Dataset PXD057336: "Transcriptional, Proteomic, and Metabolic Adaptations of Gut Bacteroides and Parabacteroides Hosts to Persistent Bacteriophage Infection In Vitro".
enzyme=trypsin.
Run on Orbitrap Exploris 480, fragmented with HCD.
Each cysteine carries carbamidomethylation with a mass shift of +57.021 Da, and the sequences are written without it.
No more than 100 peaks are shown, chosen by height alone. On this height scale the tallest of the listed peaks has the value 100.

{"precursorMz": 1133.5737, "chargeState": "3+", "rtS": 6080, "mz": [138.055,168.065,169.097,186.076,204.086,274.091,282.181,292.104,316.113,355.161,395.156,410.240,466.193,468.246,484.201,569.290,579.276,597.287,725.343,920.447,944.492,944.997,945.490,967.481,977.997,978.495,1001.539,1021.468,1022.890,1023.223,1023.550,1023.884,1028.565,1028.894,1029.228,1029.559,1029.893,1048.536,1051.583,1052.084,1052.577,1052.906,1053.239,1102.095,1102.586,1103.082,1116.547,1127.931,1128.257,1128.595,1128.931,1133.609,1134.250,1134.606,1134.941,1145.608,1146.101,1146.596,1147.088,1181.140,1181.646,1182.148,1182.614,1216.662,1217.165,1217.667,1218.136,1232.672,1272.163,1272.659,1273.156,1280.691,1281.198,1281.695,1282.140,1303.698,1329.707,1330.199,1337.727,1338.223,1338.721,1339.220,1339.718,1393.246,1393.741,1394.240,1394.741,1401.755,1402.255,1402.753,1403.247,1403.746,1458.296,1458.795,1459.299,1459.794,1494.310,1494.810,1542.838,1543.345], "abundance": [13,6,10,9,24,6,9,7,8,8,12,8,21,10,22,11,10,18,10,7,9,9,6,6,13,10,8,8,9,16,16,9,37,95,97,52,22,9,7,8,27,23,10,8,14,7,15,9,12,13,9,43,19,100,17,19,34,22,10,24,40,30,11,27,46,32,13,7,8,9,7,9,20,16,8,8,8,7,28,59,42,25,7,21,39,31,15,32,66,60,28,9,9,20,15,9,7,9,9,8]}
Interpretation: EDAPAIQNQAASTTLGDIDALAALKEQMEAGKK 99%
PTMs: none | Theoretical neutral mass: 3397.7035 Da | Precursor mass error: -1.2 ppm | Explained intensity: 29% | Precursor neutral mass: 3397.699 Da
Peak identities: 282.181 int PAI, 316.113 b3, 355.161 int DAPA, 395.156 b4-H2O, 410.240 int PAIQ, 466.193 b5-H2O, 484.201 b5, 579.276 b6-H2O, 597.287 b6, 725.343 b7, 920.447 y8, 944.492 y18++, 944.997 y18++ 13C, 945.490 y18++ 13C2, 1021.468 b10-NH3, 1048.536 y9, 1051.583 y20++, 1052.084 y20++ 13C, 1102.095 y21++, 1145.608 y22++, 1146.101 y22++ 13C, 1146.596 y22++ 13C2, 1147.088 y22++ 13C3, 1181.140 y23++, 1181.646 y23++ 13C, 1182.148 y23++ 13C2, 1216.662 y24++, 1217.165 y24++ 13C, 1217.667 y24++ 13C2, 1232.672 y11, 1272.163 y25-NH3++, 1272.659 y25-NH3++ 13C, 1273.156 y25-NH3++ 13C2, 1280.691 y25++, 1281.198 y25++ 13C, 1281.695 y25++ 13C2, 1303.698 y12